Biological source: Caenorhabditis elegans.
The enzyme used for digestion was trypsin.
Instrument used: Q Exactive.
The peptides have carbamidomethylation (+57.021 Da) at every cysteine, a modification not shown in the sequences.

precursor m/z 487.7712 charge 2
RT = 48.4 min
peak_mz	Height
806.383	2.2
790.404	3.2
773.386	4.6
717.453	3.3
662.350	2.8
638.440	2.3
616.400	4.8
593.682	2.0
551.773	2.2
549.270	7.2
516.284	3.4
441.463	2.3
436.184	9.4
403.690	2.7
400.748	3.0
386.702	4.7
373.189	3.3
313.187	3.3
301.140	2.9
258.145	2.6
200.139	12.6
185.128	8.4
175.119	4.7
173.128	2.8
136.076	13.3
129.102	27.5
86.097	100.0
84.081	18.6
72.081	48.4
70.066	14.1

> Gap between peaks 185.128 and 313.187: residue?
The distance between the peaks is 128.059, which fits the residue mass of glutamine (Q), 128.059.

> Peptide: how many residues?
Length: 8 residues.

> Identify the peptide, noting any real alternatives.
IAQLICEK (0.99)

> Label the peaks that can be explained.
mz,ion
84.081,imm(K-NH3)
86.097,imm(L/I)
129.102,y1-H2O
185.128,b2
258.145,y2-H2O
313.187,b3
386.702,y6-H2O 2+
436.184,y3
549.270,y4
662.350,y5
773.386,y6-NH3
790.404,y6

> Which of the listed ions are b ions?
b2 and b3.